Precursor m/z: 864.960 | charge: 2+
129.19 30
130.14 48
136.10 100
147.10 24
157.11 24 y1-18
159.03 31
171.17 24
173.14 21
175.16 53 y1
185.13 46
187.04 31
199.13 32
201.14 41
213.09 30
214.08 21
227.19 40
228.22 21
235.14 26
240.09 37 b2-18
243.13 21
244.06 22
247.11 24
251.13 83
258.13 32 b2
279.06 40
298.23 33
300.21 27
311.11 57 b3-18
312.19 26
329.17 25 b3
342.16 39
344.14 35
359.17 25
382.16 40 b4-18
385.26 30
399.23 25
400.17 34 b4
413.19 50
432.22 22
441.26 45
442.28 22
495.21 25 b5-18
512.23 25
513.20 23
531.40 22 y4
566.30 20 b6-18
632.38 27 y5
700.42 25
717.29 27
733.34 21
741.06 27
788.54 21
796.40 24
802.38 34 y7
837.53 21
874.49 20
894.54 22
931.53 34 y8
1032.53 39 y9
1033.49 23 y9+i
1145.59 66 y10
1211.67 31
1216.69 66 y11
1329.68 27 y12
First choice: EQAALALTEAVTEINR
Conf.: high
Next best: none close
Elemental formula: C73H125N21O27; Calculated mass: 1727.9054 Da; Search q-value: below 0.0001; Protein: Alkylhydroperoxidase AhpD core (MSMEI_6202, I7FUP6); Protein positions: 91-106; Protein's organism: Mycolicibacterium smegmatis

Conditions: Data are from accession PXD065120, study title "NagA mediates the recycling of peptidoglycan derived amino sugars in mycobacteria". The sample was obtained from Mycolicibacterium smegmatis. The sample: material: whole cells; medium: Middlebrook 7H9; time: mid-exponential phase (OD600 0.8); genotype: wild type. Protease: trypsin. The instrument was Orbitrap Fusion. Fragment m/z values are accurate only to about 0.5.